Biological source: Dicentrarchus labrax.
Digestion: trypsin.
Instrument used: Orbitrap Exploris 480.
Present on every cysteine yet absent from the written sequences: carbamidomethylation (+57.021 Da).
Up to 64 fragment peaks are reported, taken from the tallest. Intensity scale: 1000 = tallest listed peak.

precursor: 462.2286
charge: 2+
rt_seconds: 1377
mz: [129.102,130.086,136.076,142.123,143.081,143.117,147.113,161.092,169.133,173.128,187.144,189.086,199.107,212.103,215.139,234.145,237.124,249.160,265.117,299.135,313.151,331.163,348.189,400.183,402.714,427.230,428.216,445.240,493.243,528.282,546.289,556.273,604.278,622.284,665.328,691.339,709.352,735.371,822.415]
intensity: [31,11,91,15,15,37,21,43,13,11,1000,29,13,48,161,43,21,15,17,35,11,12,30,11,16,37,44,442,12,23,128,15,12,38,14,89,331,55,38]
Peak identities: 735.371 is y6 | 161.092 is a2 | 622.284 is y5 | 129.102 is y1-H2O | 189.086 is b2 | 147.113 is y1 | 604.278 is y5-H2O | 493.243 is y4 | 130.086 is y1-NH3
Possible identities:
1) TSLEQSMK, probability 0.90
Molecular formula: C37H66N10O15S; Theoretical neutral mass: 922.4430 Da; Error: -0.4 ppm; Share of listed intensity explained: 8%; Bonds covered: 4 of 7; Protein: Apolipoprotein A-IV (A0A8C4DD04); Location: 196-203; Organism: Dicentrarchus labrax; Residues the ladder does not order: T1-S2, Q5-M7
Probably mixed in: TLYTPNSK (2+, m/z 462.25): 215.139 is b2 | 234.145 is y2 | 348.189 is y3 | 445.240 is y4 | 546.289 is y5 | 709.352 is y6